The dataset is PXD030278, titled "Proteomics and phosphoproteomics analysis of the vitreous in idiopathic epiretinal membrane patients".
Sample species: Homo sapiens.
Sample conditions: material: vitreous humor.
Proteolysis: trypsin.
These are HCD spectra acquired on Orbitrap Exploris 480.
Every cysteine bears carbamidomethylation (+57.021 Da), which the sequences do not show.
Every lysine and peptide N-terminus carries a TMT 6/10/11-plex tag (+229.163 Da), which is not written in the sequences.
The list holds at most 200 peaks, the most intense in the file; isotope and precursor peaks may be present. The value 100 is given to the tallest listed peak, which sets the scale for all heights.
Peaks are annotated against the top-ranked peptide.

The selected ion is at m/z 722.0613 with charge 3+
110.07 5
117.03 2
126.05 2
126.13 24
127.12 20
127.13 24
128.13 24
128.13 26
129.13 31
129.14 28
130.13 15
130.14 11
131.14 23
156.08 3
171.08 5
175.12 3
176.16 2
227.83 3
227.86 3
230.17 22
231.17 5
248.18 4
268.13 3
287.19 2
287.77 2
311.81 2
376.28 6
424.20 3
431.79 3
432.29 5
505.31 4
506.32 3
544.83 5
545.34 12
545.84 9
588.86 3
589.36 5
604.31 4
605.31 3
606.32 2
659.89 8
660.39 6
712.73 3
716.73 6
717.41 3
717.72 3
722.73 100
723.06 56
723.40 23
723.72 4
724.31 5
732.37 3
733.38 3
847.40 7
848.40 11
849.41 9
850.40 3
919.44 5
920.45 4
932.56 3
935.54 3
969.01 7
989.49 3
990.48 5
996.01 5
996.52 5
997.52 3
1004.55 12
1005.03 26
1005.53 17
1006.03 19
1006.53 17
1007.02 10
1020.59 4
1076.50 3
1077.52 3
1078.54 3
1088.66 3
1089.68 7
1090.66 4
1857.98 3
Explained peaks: 376.28 y_1, 505.31 y_2, 431.79 y_3++, 1088.66 y_5, 544.83 y_5++, 287.19 b_1, 604.31 b_4, 732.37 b_5, 847.40 b_6, 989.49 b_8, 1076.50 b_9, 230.17 tag ion, 126.13 reporter, 127.12 reporter, 127.13 reporter, 128.13 reporter, 128.13 reporter, 129.13 reporter, 129.14 reporter, 130.13 reporter, 130.14 reporter, 131.14 reporter, 231.17 tag ion isotope, 506.32 y_2 isotope, 605.31 b_4 isotope, 606.32 b_4 2nd isotope, 733.38 b_5 isotope
Top hit: GSTEQDAASPEKEK (near certain, 99%)
Molecular formula: C83[13C]12H157N20[15N]3O33 | Precursor error: -0.3 ppm | Explained intensity: 39% | Cleavages seen: 9 of 13 | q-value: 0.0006 | Protein match: Amyloid beta precursor like protein 1 (APLP1, P51693) | Order not shown by the fragments: S2-E4, P10-E11